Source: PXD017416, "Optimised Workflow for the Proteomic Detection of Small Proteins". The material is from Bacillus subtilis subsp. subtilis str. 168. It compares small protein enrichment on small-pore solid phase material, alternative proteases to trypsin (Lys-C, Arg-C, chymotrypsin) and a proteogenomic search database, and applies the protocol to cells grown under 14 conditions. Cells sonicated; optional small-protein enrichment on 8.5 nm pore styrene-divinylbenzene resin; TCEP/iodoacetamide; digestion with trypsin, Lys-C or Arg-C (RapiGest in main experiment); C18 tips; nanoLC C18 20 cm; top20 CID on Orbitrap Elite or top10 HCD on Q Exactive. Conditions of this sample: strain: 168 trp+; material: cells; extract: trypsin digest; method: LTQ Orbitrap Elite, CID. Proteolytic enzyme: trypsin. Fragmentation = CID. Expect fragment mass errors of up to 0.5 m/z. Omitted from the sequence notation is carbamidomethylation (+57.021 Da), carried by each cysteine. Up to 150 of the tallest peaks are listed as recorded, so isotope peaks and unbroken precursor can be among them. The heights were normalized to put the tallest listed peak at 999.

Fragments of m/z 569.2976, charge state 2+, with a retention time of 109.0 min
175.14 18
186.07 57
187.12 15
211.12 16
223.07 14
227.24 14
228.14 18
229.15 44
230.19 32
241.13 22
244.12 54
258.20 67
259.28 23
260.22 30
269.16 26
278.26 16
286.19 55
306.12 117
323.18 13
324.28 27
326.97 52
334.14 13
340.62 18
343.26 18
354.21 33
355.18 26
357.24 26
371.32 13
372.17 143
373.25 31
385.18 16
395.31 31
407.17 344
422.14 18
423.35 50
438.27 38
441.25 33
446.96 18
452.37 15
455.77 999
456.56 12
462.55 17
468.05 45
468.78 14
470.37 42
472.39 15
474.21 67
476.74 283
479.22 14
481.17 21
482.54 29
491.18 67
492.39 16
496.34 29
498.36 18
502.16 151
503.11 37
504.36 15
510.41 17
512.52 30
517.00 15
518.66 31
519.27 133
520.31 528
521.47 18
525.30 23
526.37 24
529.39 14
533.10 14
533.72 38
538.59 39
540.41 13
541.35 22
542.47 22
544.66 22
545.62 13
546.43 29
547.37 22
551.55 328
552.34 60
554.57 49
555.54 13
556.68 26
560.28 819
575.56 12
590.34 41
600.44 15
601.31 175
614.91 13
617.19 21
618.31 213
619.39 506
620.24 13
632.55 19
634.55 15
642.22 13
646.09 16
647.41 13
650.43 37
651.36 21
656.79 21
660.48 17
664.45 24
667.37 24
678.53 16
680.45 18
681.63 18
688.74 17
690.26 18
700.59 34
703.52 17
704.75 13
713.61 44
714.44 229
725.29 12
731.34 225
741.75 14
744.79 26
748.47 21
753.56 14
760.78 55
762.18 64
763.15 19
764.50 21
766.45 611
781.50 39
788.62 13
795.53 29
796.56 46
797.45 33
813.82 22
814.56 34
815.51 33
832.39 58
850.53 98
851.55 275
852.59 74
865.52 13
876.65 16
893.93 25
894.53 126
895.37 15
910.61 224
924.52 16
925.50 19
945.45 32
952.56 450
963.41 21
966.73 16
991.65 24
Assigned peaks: y2 +MR = 306.12 | y3 +T = 407.17 | y4 +L = 520.31 | y5 +V = 619.39 | y6 +F = 766.45 | y7 +W = 952.56 | y7(2+) = 476.74 | b2 +AN = 186.07 | b3 +W = 372.17 | b4 +F = 519.27 | b5 +V = 618.31 | b6 +L = 731.34 | b7 +T = 832.39 | b8 +M = 963.41 | y6-H2O = 748.47 | b3-H2O = 354.21 | b4-NH3 = 502.16 | b6-NH3 = 714.44 | b8-H2O = 945.45 | b5-NH3 or y5-H2O = 601.31 | precursor-H2O(2+) = 560.28 | b3 isotope = 373.25 | b4-NH3 isotope = 503.11 | y4 isotope = 521.47 | y5 isotope = 620.24
Assignment: ANWFVLTMR 99%
Formula: C53H80N14O12S
Monoisotopic mass: 1136.5801 Da
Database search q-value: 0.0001
Source protein: D-alanyl-D-alanine carboxypeptidase DacA (dacA, P08750)
Neutral mass: 1136.581 Da
Order not shown by the fragments: A1-N2